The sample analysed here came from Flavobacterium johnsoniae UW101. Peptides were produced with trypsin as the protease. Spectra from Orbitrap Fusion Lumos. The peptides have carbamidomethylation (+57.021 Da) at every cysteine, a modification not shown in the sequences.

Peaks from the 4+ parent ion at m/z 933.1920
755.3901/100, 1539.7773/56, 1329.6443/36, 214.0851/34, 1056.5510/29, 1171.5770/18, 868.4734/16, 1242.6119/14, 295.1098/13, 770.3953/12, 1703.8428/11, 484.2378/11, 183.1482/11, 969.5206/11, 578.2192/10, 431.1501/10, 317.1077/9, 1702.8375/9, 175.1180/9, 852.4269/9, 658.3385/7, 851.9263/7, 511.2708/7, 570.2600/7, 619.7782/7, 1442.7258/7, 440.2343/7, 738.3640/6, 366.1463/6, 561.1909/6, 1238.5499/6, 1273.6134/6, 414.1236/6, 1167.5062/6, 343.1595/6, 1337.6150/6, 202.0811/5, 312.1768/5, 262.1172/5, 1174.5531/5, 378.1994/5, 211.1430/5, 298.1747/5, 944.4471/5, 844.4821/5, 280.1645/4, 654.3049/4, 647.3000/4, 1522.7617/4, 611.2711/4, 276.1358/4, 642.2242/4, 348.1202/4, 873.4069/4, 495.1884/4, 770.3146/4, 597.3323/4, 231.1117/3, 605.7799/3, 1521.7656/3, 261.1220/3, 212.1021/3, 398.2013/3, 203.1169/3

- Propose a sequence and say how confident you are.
  #1 FM[Oxidation]AEM[Oxidation]KPNSVAVFNSNDIYPISADSTLPFAQHR [99%]

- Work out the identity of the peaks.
  y(6) (755.3901), y(14) (1539.7773), y(12) (1329.6443), y(9) (1056.5510), y(10) (1171.5770), y(7) (868.4734), y(11) (1242.6119), b(2) (295.1098), y(14)++ (770.3953), y(15) iso1 (1703.8428), int(PISAD) (484.2378), int(PI-CO) (183.1482), y(8) (969.5206), int(NSND) (431.1501), int(SND) (317.1077), y(15) (1702.8375), y(1) (175.1180), y(15)++ iso1 (852.4269), y(5) (658.3385), y(15)++ (851.9263), y(4) (511.2708), b(11)++ (619.7782), y(13) (1442.7258), y(3) (440.2343), y(6)-NH3 (738.3640), b(3) (366.1463), b(11) (1238.5499), y(23)-NH3++ (1273.6134), b(10) (1167.5062), int(NDI) (343.1595), b(12) (1337.6150), int(NS) (202.0811), y(2) (312.1768), int(FN) (262.1172), b(11)-CH4SO (1174.5531), y(6)++ (378.1994), int(PI) (211.1430), int(PIS) (298.1747), int(PIS-H2O) (280.1645), y(14)-NH3 (1522.7617), int(M[Oxidation]K) (276.1358), b(5) (642.2242), int(M[Oxidation]AE) (348.1202), b(4) (495.1884), b(6) (770.3146), b(2)-CH4SO (231.1117), y(14)-H2O (1521.7656), int(YP) (261.1220), int(PN) (212.1021), int(PNSV) (398.2013)

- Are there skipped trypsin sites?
  It has none.

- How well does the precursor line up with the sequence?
  Since the calculated m/z is 933.1974, the error works out to -5.7 ppm.